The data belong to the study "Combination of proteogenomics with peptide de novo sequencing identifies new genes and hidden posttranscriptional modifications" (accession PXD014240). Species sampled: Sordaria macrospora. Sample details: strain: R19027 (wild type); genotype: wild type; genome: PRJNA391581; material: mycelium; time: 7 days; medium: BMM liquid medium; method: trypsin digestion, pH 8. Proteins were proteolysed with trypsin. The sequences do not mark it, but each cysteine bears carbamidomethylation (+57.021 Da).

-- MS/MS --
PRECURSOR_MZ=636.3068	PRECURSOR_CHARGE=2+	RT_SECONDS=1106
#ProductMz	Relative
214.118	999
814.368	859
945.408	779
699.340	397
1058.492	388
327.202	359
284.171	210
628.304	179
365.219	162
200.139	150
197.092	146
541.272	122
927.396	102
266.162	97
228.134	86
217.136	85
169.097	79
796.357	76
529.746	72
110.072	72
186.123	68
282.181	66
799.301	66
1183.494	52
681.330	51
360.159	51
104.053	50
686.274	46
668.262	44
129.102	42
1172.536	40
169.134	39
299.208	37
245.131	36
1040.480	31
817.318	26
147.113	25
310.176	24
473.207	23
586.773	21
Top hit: VNLMDASGAEHK
Confidence in the match: 99%
Runners-up: none close
PTMs: none | Chemical formula: C52H86N16O19S | Calculated monoisotopic mass: 1270.5976 Da | Intensity explained: 91% | Bonds covered: 9 of 11 | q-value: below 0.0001 | Order taken from the database: G8-E10
Interpreted peaks: 147.113 y1+, 284.171 y2+, 541.272 y5+, 628.304 y6+, 699.340 y7+, 814.368 y8+, 945.408 y9+, 473.207 y9++, 1058.492 y10+, 529.746 y10++, 1172.536 y11+, 586.773 y11++, 214.118 b2+, 327.202 b3+, 129.102 y1-H2O+, 266.162 y2-H2O+, 681.330 y7-H2O+, 796.357 y8-H2O+, 927.396 y9-H2O+, 1040.480 y10-H2O+, 197.092 b2-NH3+, 310.176 b3-NH3+, 186.123 a2+, 299.208 a3+, 200.139 int NL-CO, 217.136 int LM-CO, 228.134 int NL, 245.131 int LM, 360.159 int LMD, 104.053 immonium M, 110.072 immonium H